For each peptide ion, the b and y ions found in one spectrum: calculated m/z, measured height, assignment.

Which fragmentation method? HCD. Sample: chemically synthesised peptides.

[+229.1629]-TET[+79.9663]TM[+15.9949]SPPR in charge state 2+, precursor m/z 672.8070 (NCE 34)
175.12; 21 y1,
272.17; 7 y2,
331.22; 18 b1,
369.22; 100 y3,
456.26; 31 y4,
460.26; 30 b2,
603.29; 10 y5,
704.34; 48 y6,
742.32; 4 b4,
889.36; 5 b5,
976.39; 7 b6

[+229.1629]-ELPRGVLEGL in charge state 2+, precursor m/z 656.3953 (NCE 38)
132.10; 30 y1,
189.12; 35 y2,
318.17; 9 y3,
359.21; 35 b1,
372.22; 2 y7++,
391.74; 31 b5++,
431.25; 5 y4,
441.27; 57 b6++,
472.30; 34 b2,
497.82; 63 b7++,
562.34; 100 b8++,
569.35; 4 b3,
590.85; 38 b9++,
725.45; 2 b4,
782.47; 14 b5,
840.49; 19 y8,
881.54; 29 b6,
953.58; 19 y9,
994.62; 12 b7,
1123.67; 6 b8,
1180.69; 5 b9

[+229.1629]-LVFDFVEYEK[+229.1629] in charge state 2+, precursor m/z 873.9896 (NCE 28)
343.25; 61 b1,
376.28; 45 y1,
442.32; 67 b2,
505.32; 13 y2,
589.39; 29 b3,
668.38; 31 y3,
704.42; 100 b4,
797.42; 31 y4,
851.49; 29 b5,
896.49; 24 y5,
950.55; 21 b6,
1043.56; 57 y6,
1079.60; 19 b7,
1158.59; 12 y7,
1242.66; 8 b8,
1305.66; 33 y8,
1371.70; 13 b9,
1404.72; 17 y9

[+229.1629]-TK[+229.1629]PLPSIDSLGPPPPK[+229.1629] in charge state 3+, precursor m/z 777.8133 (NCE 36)
237.17; 5 y2++,
285.69; 36 y3++,
331.22; 3 b1,
334.22; 50 y4++,
344.74; 7 b2++,
376.28; 37 y1,
382.75; 53 y5++,
393.27; 1 b3++,
449.81; 25 b4++,
473.33; 46 y2,
498.34; 3 b5++,
541.85; 29 b6++,
570.38; 100 y3,
598.39; 14 b7++,
655.91; 93 b8++,
667.43; 97 y4,
688.48; 21 b2,
699.42; 86 b9++,
755.97; 16 b10++,
764.49; 34 y5,
784.48; 60 b11++,
821.51; 34 y6,
833.00; 4 b12++,
881.53; 2 b13++,
898.61; 26 b4,
934.59; 3 y7,
1021.62; 5 y8,
1082.70; 5 b6,
1136.65; 3 y9,
1195.78; 4 b7,
1310.81; 12 b8,
1397.84; 11 b9,
1433.82; 1 y12,
1510.92; 8 b10,
1567.95; 20 b11

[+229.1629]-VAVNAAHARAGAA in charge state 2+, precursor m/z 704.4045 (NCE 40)
161.09; 9 y2,
329.24; 100 b1,
400.28; 75 b2,
445.25; 18 y5,
446.76; 39 b7++,
482.28; 22 b8++,
499.34; 28 b3,
516.29; 16 y6,
613.39; 32 b4,
624.36; 14 b11++,
653.35; 25 y7,
684.42; 51 b5,
724.38; 22 y8,
755.46; 71 b6,
795.42; 23 y9,
909.46; 48 y10,
1008.53; 47 y11,
1079.57; 65 y12

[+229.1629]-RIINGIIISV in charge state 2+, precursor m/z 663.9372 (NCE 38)
118.09; 4 y1,
205.12; 28 y2,
318.20; 3 y3,
386.27; 3 b1,
392.26; 27 b5++,
448.80; 92 b6++,
505.34; 100 b7++,
561.88; 24 b8++,
605.40; 16 b9++,
783.50; 12 b5,
896.59; 44 b6,
1009.67; 32 b7,
1122.76; 5 b8

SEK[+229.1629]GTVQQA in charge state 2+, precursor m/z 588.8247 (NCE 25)
218.11; 56 y2,
346.17; 38 y3,
416.24; 7 b6++,
480.27; 27 b7++,
480.79; 15 y7++,
544.30; 69 b8++,
545.31; 14 y8++,
574.34; 12 b3,
732.41; 26 b5,
831.48; 100 b6,
959.54; 73 b7

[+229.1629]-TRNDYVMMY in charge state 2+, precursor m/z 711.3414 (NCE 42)
182.08; 6 y1,
313.12; 3 y2,
331.22; 2 b1,
358.70; 100 b4++,
440.23; 24 b5++,
487.32; 2 b2,
489.76; 10 b6++,
555.28; 2 b7++,
601.36; 2 b3,
716.39; 33 b4,
879.45; 16 b5,
978.52; 7 b6,
1109.56; 2 b7

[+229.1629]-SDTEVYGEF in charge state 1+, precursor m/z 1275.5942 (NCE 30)
317.20; 8 b1,
432.23; 38 b2,
533.28; 14 b3,
662.32; 100 b4,
761.39; 79 b5,
924.45; 36 b6,
981.47; 16 b7,
1110.52; 25 b8

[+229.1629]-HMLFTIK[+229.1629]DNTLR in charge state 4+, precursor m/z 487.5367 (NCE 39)
175.12; 19 y1,
184.12; 6 b1++,
249.64; 9 b2++,
288.20; 3 y2,
306.18; 5 b3++,
367.23; 100 b1,
379.71; 2 b4++,
389.25; 3 y3,
488.29; 32 y6++,
498.27; 67 b2,
503.29; 22 y4,
544.83; 23 y7++,
595.36; 44 y8++,
611.35; 23 b3,
618.32; 8 y5,
668.89; 41 y9++,
725.43; 6 y10++,
758.42; 3 b4

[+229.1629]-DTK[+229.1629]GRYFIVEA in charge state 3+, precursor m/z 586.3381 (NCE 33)
219.10; 33 y2,
318.17; 17 y3,
345.20; 79 b1,
402.26; 25 b3++,
430.77; 12 b4++,
446.24; 4 b2,
508.82; 17 b5++,
590.35; 12 b6++,
656.38; 29 y9++,
663.88; 63 b7++,
706.91; 100 y10++,
720.42; 96 b8++,
769.96; 54 b9++,
834.48; 25 b10++

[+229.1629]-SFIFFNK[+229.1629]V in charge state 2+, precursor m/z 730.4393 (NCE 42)
317.20; 94 b1,
464.27; 100 b2,
475.34; 22 y2,
577.35; 75 b3,
589.39; 27 y3,
724.42; 47 b4,
736.46; 26 y4,
871.49; 12 b5,
883.52; 27 y5,
985.53; 11 b6,
1143.68; 6 y7

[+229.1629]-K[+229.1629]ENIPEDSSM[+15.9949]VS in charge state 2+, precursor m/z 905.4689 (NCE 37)
205.12; 4 y2,
352.15; 3 y3,
585.35; 19 b6++,
587.43; 13 b1,
642.86; 100 b7++,
686.38; 34 b8++,
716.47; 7 b2,
729.90; 46 b9++,
803.41; 6 b10++,
830.51; 44 b3,
867.34; 2 y8,
943.60; 31 b4,
1169.69; 3 b6,
1284.72; 8 b7,
1371.75; 2 b8,
1458.78; 2 b9